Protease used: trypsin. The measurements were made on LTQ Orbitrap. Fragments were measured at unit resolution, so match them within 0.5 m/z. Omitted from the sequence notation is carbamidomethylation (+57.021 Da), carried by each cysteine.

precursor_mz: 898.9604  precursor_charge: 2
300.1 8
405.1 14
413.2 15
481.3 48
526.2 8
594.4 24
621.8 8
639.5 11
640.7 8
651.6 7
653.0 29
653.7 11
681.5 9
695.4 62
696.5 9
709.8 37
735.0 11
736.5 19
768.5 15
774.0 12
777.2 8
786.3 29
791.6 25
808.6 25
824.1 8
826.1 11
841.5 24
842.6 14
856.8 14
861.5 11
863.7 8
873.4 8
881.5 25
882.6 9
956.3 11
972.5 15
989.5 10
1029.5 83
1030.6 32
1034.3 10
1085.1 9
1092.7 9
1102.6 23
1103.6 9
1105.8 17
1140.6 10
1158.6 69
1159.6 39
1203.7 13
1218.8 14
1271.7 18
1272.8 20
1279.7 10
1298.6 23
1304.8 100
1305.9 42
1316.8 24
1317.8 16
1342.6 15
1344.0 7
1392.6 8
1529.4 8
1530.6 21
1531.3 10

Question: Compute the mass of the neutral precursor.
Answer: Applying (m/z − 1.00728) × 2 yields 1795.906 Da.

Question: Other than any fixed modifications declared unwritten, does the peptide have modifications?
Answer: Yes (a heavy SILAC label on K15).

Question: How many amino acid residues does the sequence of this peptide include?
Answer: 15 residues.

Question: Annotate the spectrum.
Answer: 1029.5 -> y8 | 1158.6 -> y9 | 1159.6 -> y9 isotope | 1030.6 -> y8 isotope | 786.3 -> y13++ | 841.5 -> y6 | 736.5 -> y12++ | 1271.7 -> y10 | 1342.6 -> y11 | 972.5 -> y7 | 768.5 -> b7 | 405.1 -> y3 | 842.6 -> y6 isotope | 639.5 -> b6 | 1140.6 -> y9-H2O | 1279.7 -> b11 | 681.5 -> y5 | 1392.6 -> b12 | 777.2 -> y13-H2O++ | 526.2 -> b5

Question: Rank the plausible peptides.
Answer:
  IIVEAIEGMCYLHDK[Label:13C(6)] (prob. 0.99)

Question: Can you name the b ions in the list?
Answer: b5, b6, b7, b11 and b12.

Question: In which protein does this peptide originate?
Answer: Receptor-interacting serine/threonine-protein kinase 1 (Ripk1, Q60855), residues 118 to 132.

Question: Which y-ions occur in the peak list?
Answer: y3, y5, y6, y7, y8, y9, y10, y11, y12 and y13.